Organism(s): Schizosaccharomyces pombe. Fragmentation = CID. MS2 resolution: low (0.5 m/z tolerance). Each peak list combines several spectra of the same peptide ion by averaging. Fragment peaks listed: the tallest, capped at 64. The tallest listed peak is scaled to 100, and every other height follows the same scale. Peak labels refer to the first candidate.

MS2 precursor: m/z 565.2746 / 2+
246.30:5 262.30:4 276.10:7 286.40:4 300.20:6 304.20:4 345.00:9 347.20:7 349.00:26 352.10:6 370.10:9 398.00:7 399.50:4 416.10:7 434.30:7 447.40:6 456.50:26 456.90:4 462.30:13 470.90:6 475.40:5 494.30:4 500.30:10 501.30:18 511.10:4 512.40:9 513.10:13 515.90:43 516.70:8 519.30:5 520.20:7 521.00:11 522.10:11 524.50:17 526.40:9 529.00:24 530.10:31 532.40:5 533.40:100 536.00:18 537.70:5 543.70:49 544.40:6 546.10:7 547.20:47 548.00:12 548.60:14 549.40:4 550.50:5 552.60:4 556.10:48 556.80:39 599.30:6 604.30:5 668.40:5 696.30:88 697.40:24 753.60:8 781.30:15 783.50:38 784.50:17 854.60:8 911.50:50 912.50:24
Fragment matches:
262.30,y2
276.10,b3
300.20,y5^2+
347.20,b4
349.00,y3 or y6^2+
416.10,b5-18
434.30,b5
456.50,y9^2+
462.30,y4
513.10,b6-18
530.10,y10^2+
556.10,p-18^2+
599.30,y5
668.40,b7
696.30,y6
697.40,y6 iso1
781.30,b8
783.50,y7
784.50,y7 iso1
854.60,y8
911.50,y9
912.50,y9 iso1
Putative IDs:
- AM(ox)GASPHLSSR, probability 99%
Modified residues: oxidation on M2 | Molecular formula: C45H76N16O16S | Monoisotopic mass: 1128.5346 Da | Share of listed intensity explained: 45% | Bonds covered: 9 of 10 | Protein: Probable mitochondrial-processing peptidase subunit beta (qcr1, Q9P7X1) | Protein's organism: Schizosaccharomyces pombe